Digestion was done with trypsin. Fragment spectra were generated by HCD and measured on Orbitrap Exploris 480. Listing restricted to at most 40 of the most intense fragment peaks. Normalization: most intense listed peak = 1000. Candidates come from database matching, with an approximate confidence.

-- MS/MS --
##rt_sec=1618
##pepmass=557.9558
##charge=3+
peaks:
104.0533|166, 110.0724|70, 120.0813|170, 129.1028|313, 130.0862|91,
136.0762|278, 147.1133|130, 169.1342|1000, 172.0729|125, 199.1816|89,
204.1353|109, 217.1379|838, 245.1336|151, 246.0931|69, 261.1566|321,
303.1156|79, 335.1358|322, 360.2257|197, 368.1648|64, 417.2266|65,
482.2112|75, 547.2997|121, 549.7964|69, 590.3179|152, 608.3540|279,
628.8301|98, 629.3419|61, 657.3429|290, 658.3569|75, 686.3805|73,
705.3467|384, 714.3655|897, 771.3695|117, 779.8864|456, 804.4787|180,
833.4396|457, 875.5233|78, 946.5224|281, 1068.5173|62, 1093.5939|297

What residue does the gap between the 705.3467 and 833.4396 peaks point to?
Difference 128.0929, in line with lysine (K) (residue mass 128.0950).

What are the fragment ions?
  104.05 Imm-M
  120.08 Imm-F
  129.10 y(1)-H2O
  130.09 y(1)-NH3
  136.08 Imm-Y
  147.11 y(1)
  172.07 int. NG
  204.14 y(2)
  217.14 a(2)
  245.13 b(2)
  246.09 int. MN
  261.16 y(3)
  303.12 int. MNG
  335.14 int. NGY
  360.23 y(4)
  368.16 int. GYF
  417.23 y(8)++
  547.30 y(10)++
  590.32 y(6)
  628.83 y(11)++
  657.34 y(12)++
  705.35 y(7)
  714.37 y(13)++
  771.37 y(14)-NH3++
  779.89 y(14)++
  833.44 y(8)
  946.52 y(9)
  1093.59 y(10)

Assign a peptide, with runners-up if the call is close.
1. LMNGYFLKDTEVGGK: secure, 99%

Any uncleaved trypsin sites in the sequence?
1 altogether: after K8.

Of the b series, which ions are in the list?
b2.